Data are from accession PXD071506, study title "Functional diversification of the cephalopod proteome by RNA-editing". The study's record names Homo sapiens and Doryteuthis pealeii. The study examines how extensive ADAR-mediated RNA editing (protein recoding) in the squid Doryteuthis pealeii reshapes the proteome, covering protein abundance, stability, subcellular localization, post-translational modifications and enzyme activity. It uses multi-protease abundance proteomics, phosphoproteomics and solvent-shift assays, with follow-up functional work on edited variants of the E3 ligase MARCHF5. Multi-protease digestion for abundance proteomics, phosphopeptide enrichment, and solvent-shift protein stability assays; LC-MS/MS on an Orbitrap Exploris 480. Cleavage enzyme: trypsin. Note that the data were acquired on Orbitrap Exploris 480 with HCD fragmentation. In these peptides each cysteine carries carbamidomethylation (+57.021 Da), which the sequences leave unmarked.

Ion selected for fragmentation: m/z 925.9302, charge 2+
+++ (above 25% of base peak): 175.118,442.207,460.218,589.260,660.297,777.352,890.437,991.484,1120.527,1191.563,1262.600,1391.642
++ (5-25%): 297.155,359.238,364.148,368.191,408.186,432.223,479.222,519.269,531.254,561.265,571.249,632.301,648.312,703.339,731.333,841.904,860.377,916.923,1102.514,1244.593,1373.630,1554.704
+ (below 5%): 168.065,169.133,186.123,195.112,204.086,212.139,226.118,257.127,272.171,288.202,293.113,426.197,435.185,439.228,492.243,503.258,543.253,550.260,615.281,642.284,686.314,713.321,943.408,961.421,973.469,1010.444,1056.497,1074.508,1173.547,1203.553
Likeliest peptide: (-17.03)-QGKYEAAETLEECALR
Estimated confidence: 99%
Calculated mass: 1849.8516 Da; Intensity explained: 90%; Bond coverage: 14 of 15; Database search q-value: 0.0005; From protein: Kinesin light chain (P46825); Protein positions: 484-499; Order not fixed by the main ion series: Q1-G2
Peak identities:
* 175.118 = y1 +R
* 288.202 = y2 +L
* 359.238 = y3 +A
* 519.269 = y4 +C
* 648.312 = y5 +E
* 777.352 = y6 +E
* 890.437 = y7 +L
* 991.484 = y8 +T
* 1120.527 = y9 +E
* 1191.563 = y10 +A
* 1262.600 = y11 +A
* 1391.642 = y12 +E
* 1554.704 = y13 +Y
* 841.904 = y14^2 +K
* 297.155 = b3 +(-17.03)-QGK
* 460.218 = b4 +Y
* 589.260 = b5 +E
* 660.297 = b6 +A
* 731.333 = b7 +A
* 860.377 = b8 +E
* 961.421 = b9 +T
* 1074.508 = b10 +L
* 1203.553 = b11 +E
* 973.469 = y8-H2O
* 1102.514 = y9-H2O
* 1173.547 = y10-H2O
* 1244.593 = y11-H2O
* 1373.630 = y12-H2O
* 442.207 = b4-H2O
* 571.249 = b5-H2O
* 642.284 = b6-H2O
* 713.321 = b7-H2O
* 943.408 = b9-H2O
* 1056.497 = b10-H2O
* 432.223 = a4
* 561.265 = a5
* 632.301 = a6
* 703.339 = a7
* 916.923 = p-H2O^2
* 186.123 = int GK
* 293.113 = int YE
* 364.148 = int YEA
* 435.185 = int YEAA
* 492.243 = int KYEA